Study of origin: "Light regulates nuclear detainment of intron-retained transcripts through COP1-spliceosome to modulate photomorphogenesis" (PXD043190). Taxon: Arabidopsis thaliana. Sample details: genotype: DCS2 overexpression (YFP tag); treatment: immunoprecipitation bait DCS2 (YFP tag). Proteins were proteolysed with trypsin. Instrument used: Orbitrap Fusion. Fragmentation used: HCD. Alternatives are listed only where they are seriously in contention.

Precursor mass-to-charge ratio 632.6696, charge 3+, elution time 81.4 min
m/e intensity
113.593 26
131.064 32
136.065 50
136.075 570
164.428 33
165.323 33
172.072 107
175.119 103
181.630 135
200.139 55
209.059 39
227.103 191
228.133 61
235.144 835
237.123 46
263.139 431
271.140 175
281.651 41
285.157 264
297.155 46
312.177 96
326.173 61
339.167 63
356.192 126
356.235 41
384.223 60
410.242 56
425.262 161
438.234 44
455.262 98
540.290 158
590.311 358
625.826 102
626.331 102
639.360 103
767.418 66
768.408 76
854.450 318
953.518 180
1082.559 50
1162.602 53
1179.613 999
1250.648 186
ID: VYVGNLAPEVSQVDLHR [secure, 99%]
Modifications: none | Elemental formula: C84H134N24O26 | Precursor error: -1.7 ppm | Share of listed intensity explained: 87% | Precursor neutral mass: 1894.987 Da | Order taken from the database: V1-Y2, V3-L6
Ion assignments: Imm-Y = 136.075; internal-GN = 172.072; y1 = 175.119; internal-NL-CO = 200.139; internal-PE = 227.103; internal-NL = 228.133; a2 = 235.144; b2 = 263.139; internal-VGN = 271.140; internal-GNL = 285.157; y2 = 312.177; internal-PEV = 326.173; internal-GNLA = 356.192; internal-VGNL = 384.223; y3 = 425.262; y4 = 540.290; y10^2 = 590.311; y11^2 = 625.826; y11^2 iso1 = 626.331; y5 = 639.360; y6 = 767.418; y7 = 854.450; y8 = 953.518; y9 = 1082.559; y10 = 1179.613; y11 = 1250.648